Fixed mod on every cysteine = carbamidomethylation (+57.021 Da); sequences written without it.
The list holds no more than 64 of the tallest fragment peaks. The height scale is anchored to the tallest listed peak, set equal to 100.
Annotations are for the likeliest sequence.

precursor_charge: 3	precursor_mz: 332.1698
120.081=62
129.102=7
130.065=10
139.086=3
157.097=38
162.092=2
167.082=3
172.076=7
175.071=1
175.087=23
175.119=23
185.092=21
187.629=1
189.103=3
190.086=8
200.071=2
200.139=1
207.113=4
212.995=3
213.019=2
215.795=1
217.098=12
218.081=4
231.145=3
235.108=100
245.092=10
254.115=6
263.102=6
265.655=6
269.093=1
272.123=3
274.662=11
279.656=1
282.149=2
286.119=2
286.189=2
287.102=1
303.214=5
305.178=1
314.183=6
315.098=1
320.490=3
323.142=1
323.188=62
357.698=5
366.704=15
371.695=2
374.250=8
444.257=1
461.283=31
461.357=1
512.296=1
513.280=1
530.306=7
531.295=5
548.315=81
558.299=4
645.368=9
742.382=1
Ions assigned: 175.12 is y1, 303.21 is y2, 374.25 is y3, 187.63 is y3^2, 461.28 is y4, 231.15 is y4^2, 548.32 is y5, 274.66 is y5^2, 645.37 is y6, 323.19 is y6^2, 215.80 is y6^3, 366.70 is y7^2, 263.10 is b2, 286.19 is y2-17, 444.26 is y4-17, 530.31 is y5-18, 265.66 is y5-18^2, 314.18 is y6-18^2, 357.70 is y7-18^2, 245.09 is b2-18, 235.11 is a2, 157.10 is internal-SP-28, 167.08 is internal-SP-18, 175.07 is internal-SS, 185.09 is internal-SP, 200.14 is internal-AK, 254.12 is internal-SPS-18, 272.12 is internal-SPS, 120.08 is F immonium
Possible peptides:
* DFSPSSAKR (confidence 0.99)
PTMs: none | Molecular formula: C42H67N13O15 | Monoisotopic mass: 993.4880 Da | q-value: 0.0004 | Protein match: Neurosecretory protein VGF (VGF, O15240) | Protein's organism: Homo sapiens

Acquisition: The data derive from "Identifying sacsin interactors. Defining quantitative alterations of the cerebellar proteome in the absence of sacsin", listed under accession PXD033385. The study's record names Homo sapiens and Mus musculus. Conditions of this sample: strain: SH-SY5Y; material: SH-SY5Y cells differentiated into neurons; genotype: wild type; treatment: anti-sacsin immunoprecipitation; extract: sacsin immunoprecipitation eluate; method: Q Exactive HF. Enzyme used for proteolysis: trypsin. Fragmented by HCD.